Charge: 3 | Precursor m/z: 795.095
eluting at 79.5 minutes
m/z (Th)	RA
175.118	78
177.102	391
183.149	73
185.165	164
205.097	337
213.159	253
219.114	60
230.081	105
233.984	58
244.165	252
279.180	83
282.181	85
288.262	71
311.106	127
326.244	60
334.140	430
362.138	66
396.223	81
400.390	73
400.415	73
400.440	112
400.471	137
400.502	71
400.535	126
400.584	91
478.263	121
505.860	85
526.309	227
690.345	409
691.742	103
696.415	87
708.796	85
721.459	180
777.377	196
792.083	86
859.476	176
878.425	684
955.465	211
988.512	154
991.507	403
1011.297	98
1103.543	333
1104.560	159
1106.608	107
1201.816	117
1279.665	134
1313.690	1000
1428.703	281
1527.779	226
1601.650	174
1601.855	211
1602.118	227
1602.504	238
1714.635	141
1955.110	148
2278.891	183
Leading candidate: VIINPLAIDSNELLTSPDSFPK (good)
Intensity explained: 28%
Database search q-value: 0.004
Precursor neutral mass: 2382.263 Da
Termini: one end was not made by the enzyme
Residues whose order the peaks leave open: V1-I2, N4-A7, I8-L13, P17-D18, S19-F20, P21-K22
Fragment assignments:
244.17: y2 +PK
478.26: y4 +SF
690.35: y6 +PD
777.38: y7 +S
878.43: y8 +T
991.51: y9 +L
213.16: b2 +VI
326.24: b3 +I
721.46: b7
185.17: a2
282.18: int PLA
396.22: int NPLA

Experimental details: Sample: Schistosoma mansoni. Cleavage enzyme: trypsin. Data were collected on Q Exactive HF.